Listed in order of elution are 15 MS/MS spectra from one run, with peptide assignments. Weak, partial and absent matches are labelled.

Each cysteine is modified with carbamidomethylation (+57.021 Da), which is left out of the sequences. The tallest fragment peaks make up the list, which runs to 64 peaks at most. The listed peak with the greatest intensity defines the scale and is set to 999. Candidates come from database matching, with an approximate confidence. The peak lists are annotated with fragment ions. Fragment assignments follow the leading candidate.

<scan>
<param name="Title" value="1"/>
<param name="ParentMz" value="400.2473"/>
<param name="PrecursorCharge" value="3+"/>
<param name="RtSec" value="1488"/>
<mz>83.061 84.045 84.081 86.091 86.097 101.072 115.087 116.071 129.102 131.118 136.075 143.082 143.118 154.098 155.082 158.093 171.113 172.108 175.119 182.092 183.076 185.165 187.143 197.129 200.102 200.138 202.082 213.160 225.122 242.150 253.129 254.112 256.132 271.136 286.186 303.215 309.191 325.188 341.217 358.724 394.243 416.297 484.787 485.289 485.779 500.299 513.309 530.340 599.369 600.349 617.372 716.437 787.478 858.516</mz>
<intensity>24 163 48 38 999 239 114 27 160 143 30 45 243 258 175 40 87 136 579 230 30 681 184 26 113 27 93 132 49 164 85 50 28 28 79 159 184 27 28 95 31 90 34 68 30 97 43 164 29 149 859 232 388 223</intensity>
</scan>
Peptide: unknown

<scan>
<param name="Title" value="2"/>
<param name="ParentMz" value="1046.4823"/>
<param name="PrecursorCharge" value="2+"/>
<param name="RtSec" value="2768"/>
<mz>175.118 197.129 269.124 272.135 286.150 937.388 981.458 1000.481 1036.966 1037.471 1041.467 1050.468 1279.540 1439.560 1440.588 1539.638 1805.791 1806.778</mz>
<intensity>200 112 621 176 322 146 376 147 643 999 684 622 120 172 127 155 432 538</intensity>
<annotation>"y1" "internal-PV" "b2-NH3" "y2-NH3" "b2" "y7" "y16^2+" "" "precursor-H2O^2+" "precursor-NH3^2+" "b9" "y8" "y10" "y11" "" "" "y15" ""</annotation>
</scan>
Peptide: ERPVAVCNDISCWSQNR with an M+1 precursor [90%]
Explained intensity: 85% | Backbone bonds with an ion: 7 of 16

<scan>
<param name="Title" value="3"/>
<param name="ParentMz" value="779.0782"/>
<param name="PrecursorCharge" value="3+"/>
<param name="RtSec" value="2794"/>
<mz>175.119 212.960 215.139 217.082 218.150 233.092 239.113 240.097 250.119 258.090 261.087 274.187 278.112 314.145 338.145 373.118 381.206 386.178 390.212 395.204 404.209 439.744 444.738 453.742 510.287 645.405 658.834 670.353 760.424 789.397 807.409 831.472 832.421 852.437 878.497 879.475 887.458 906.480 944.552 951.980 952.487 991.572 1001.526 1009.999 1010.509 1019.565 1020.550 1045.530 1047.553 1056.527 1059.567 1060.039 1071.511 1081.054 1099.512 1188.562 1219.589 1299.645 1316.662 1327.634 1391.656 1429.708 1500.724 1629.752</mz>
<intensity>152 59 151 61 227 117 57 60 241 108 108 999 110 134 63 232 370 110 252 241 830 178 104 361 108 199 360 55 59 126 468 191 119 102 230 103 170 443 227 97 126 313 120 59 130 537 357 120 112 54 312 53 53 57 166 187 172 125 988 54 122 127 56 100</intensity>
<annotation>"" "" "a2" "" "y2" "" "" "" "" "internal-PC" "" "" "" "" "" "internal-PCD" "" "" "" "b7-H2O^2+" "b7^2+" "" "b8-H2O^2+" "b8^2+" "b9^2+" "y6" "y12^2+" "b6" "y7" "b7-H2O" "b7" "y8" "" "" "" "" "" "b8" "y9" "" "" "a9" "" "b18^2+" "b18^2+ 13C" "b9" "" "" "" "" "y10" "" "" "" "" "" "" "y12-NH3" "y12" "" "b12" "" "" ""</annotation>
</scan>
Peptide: ELGDRVHVLPCDLADR(me)ASVAK [80%]

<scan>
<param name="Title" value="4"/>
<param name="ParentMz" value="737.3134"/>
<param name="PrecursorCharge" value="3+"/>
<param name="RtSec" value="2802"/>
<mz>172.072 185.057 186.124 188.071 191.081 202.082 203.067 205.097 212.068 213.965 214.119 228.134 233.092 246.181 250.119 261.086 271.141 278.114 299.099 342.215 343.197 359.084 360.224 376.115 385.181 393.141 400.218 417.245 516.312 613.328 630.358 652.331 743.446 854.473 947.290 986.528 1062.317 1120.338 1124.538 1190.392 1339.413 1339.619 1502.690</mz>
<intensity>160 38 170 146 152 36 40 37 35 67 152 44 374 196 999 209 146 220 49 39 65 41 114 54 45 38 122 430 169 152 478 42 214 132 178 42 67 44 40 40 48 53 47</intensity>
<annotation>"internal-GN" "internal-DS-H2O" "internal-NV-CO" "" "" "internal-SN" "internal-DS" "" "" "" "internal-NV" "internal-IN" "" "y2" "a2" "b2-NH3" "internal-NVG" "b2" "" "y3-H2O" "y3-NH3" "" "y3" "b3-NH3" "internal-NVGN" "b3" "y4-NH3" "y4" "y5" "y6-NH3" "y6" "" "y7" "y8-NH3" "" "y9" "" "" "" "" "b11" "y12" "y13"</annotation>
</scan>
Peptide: NYDSNNYSEDDQINVGNVK and a sodium ion in place of a proton (+21.982 Da), position not fixed by the fragments [90%]
From protein: Methanol dehydrogenase (Cytochrome) large subunit apoprotein (SAMN04488557_2193, A0A1I7NHC5) | Protein positions: 52-70

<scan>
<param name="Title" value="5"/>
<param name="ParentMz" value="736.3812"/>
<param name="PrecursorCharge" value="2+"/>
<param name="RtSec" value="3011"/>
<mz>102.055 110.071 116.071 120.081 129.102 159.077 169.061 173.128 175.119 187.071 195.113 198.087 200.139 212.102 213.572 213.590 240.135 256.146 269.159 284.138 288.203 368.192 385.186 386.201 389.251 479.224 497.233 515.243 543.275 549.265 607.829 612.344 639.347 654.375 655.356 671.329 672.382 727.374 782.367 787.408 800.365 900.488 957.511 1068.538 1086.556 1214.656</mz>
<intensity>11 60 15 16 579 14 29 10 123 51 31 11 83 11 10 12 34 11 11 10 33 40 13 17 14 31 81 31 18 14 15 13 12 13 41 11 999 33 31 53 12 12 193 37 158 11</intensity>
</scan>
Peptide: none found

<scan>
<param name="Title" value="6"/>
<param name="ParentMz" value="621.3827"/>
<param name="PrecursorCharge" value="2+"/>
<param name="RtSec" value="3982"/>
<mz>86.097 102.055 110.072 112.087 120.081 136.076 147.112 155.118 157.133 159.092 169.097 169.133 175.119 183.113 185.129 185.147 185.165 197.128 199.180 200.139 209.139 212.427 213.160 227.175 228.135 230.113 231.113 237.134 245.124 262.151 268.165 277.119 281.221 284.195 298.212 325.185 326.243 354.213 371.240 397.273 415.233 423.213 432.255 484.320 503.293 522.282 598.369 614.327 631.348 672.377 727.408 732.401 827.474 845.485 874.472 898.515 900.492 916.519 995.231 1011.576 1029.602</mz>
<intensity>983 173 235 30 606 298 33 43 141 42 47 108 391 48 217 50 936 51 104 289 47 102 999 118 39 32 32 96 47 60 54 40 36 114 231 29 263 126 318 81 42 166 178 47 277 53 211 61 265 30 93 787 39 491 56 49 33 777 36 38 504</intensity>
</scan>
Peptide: no confident match

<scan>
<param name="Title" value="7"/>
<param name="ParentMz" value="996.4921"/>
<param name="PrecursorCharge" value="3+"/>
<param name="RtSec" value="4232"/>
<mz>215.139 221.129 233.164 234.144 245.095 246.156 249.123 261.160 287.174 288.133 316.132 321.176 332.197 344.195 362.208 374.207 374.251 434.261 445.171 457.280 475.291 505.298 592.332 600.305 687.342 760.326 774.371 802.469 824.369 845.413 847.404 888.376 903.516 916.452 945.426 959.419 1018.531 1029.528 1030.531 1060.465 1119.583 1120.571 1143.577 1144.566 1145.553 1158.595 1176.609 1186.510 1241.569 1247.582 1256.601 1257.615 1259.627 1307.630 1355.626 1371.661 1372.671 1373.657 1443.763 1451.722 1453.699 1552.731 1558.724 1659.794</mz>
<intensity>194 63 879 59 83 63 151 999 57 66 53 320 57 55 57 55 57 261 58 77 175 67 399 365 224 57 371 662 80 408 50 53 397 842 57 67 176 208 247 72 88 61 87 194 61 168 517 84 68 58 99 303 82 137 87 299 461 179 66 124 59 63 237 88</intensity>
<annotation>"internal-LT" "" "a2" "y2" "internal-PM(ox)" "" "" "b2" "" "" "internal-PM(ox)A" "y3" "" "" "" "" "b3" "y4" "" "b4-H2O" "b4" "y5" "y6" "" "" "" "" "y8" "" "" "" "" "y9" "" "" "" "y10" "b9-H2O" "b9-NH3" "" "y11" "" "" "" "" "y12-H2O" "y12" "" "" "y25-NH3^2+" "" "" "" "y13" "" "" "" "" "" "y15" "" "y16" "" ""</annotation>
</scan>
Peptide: FLLTPM(ox)AEKGEEATGSMGTDTPISALSSK with an M+2 precursor [90%] / FLLTP(ox)MAEKGEEATGSMGTDTPISALSSK with an M+2 precursor [10%]
Explained intensity: 53% | Backbone bonds with an ion: 16 of 28 | From protein: Glutamate synthase [NADPH] large chain (SAMN04488557_0569, A0A1I7MWJ5) | Protein positions: 499-527

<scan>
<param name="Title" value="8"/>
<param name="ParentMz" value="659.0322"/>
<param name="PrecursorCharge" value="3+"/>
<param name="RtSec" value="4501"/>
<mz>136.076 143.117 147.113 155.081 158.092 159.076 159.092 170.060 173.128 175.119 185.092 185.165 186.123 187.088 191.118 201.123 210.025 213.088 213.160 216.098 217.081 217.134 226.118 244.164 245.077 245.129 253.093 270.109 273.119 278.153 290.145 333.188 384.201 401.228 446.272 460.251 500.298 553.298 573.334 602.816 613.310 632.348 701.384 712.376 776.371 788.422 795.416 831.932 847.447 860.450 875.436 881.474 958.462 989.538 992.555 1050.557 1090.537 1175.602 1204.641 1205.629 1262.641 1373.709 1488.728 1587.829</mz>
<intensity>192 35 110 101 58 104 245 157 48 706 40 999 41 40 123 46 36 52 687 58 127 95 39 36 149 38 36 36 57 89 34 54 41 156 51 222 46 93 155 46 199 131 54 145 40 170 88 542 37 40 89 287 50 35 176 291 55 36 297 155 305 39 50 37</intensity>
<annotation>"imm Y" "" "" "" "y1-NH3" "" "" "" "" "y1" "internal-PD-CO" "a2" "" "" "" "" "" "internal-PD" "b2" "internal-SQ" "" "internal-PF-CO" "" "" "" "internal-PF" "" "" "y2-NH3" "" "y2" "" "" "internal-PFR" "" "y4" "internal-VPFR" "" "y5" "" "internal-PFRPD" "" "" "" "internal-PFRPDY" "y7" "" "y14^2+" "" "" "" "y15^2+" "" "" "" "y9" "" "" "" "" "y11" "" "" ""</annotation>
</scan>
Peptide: VIVPFRPDYVSQLAVDR with an M+1 precursor [99%]
Explained intensity: 62% | Backbone bonds with an ion: 9 of 16

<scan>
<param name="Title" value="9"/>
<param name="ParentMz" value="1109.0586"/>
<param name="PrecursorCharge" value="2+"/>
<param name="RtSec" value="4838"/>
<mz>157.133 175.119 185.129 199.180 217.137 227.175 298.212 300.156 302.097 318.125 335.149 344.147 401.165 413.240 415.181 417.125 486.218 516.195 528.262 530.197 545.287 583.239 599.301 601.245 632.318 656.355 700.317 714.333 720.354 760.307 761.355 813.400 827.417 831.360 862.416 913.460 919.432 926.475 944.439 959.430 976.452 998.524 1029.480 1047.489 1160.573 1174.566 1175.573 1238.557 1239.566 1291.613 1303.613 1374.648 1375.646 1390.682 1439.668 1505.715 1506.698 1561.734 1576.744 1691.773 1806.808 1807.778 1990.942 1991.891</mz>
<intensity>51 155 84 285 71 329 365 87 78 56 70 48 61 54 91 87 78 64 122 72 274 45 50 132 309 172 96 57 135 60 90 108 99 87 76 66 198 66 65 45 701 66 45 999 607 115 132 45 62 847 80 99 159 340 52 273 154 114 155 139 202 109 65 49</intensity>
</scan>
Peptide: unknown

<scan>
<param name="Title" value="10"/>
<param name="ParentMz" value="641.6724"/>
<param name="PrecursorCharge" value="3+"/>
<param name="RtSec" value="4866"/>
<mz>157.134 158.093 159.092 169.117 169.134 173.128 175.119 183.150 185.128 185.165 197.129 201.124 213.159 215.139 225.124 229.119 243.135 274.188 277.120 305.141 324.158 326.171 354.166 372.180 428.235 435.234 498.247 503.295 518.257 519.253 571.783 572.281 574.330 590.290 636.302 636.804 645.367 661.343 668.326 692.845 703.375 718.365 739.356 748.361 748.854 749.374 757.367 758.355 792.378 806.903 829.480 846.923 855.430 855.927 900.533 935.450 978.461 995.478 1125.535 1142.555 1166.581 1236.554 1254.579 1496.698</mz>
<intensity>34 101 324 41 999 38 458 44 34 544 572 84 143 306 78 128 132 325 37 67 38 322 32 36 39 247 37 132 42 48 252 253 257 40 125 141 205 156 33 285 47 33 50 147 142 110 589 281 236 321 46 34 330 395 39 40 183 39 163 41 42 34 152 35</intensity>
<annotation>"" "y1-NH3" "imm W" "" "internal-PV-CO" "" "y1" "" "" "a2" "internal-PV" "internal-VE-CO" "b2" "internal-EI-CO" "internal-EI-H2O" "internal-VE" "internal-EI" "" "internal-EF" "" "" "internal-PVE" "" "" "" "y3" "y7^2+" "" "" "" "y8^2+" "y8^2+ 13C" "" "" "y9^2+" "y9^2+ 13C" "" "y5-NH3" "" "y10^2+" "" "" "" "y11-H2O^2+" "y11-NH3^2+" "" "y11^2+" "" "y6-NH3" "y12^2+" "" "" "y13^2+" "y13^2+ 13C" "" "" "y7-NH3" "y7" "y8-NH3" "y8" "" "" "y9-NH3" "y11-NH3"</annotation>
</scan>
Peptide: VLPVEIEFWMSRPYR with an M+1 precursor [99%]
Explained intensity: 79% | Backbone bonds with an ion: 9 of 14 | From protein: Pyridoxine/pyridoxamine 5'-phosphate oxidase (pdxH, A0A1I7NFT8) | Protein positions: 185-199

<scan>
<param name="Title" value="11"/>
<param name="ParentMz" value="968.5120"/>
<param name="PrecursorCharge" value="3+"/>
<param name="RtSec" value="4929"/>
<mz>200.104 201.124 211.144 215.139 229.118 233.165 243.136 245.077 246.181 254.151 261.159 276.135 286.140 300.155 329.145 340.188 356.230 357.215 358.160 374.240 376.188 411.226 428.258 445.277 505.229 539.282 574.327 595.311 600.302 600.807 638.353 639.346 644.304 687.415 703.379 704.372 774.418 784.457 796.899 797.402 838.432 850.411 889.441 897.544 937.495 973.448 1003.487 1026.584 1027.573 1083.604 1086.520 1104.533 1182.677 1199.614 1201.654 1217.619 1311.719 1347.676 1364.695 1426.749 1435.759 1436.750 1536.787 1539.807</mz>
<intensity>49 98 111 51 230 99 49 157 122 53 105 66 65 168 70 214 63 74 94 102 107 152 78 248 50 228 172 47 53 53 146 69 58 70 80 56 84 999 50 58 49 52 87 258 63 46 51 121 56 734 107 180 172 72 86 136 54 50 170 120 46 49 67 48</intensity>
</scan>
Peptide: unidentified

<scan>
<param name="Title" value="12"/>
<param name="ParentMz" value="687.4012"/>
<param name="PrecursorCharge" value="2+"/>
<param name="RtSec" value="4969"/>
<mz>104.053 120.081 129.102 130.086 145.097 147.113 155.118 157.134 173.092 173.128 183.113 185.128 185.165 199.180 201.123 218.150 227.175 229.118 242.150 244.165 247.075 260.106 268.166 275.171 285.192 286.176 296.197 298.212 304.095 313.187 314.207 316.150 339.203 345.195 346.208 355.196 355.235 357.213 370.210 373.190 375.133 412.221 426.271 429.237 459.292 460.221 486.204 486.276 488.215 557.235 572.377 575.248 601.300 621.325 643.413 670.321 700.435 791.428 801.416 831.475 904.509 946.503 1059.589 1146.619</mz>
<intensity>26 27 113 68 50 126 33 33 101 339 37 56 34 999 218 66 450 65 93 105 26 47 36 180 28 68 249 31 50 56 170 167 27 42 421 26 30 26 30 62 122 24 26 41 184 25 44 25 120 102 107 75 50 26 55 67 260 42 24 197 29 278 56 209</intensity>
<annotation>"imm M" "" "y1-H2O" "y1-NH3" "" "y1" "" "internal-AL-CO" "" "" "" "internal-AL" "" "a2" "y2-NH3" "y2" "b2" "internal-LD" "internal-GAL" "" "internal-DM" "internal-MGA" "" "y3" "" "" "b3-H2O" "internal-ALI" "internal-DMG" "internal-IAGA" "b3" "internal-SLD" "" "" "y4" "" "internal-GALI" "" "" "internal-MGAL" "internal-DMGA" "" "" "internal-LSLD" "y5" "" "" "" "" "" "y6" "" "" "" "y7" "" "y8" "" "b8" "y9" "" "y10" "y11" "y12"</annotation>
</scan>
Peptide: LLSLDMGALIAGAK with an M+1 precursor [99%]
Explained intensity: 76% | Backbone bonds with an ion: 12 of 13

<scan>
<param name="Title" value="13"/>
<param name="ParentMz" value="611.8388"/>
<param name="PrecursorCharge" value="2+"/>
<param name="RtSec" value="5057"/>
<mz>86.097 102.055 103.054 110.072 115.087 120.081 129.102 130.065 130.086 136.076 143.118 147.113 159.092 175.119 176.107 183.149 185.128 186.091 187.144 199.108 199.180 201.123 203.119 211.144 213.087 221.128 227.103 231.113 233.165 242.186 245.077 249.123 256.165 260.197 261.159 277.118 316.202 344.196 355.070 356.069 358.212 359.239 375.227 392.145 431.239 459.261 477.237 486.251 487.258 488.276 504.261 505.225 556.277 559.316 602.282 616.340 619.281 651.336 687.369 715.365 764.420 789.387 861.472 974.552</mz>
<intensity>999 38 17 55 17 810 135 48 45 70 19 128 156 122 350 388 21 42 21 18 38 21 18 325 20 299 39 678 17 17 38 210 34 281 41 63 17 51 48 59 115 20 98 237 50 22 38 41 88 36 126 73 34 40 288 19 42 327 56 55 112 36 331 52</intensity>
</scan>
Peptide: no peptide assigned

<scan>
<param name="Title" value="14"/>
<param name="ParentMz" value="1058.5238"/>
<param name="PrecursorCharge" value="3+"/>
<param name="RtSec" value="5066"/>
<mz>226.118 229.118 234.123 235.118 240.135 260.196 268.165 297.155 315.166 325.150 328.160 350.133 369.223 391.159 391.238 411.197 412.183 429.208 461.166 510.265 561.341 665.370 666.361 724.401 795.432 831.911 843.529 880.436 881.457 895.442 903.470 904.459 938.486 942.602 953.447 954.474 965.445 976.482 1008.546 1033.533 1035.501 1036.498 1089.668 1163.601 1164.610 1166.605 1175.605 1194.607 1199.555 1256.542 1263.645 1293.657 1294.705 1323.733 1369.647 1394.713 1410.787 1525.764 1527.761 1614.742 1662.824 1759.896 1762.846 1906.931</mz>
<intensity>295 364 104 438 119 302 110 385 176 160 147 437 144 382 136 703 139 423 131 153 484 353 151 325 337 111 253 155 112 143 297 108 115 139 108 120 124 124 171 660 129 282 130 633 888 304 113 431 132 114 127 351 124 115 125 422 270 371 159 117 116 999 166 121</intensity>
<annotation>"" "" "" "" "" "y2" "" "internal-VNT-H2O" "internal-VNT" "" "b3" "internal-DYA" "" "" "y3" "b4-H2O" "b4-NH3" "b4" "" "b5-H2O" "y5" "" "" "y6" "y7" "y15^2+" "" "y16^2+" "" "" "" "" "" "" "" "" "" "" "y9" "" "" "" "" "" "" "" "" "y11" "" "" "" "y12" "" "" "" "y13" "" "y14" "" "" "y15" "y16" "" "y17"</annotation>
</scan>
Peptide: NVNTVFQ(deam)DYALFPHMTVGENVAYGLMIK with an M+1 precursor [45%] / NVNTVFQDYALFPHMTVGENVAYGLMIK with an M+2 precursor [45%]
From protein: Putative spermidine/putrescine transport system ATP-binding protein (SAMN04488557_2571, A0A1I7NLC8) | Protein positions: 80-107

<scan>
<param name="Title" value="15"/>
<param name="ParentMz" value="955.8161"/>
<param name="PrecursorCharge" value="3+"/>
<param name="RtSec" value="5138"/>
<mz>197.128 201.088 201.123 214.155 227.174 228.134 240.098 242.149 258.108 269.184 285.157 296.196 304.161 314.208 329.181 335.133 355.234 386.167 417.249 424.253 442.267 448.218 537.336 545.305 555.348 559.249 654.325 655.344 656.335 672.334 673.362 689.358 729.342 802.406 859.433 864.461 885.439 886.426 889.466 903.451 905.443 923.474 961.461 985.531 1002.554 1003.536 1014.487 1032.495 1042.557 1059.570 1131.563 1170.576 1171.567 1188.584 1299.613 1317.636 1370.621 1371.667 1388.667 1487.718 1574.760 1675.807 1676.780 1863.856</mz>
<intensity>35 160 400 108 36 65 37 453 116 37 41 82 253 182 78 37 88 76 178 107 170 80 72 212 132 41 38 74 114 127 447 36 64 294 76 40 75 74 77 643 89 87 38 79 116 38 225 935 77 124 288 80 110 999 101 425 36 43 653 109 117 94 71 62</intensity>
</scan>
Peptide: unassigned

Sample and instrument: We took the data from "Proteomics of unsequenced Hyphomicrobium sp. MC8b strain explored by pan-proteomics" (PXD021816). Sample source (organism): Hyphomicrobium sp. MC8b. Cell pellets lysed in LDS buffer with bead beating; short SDS-PAGE, single gel band in-gel trypsin digestion; nanoLC C18 90-min gradient on Q Exactive HF, Top20 data-dependent HCD, label-free quantification. Recorded for this sample: strain: MC8b; material: cells; medium: mineral minimal medium; time: exponential phase; genome: PRJEB40967. Digestion protease: trypsin. Spectrometer: Q Exactive HF.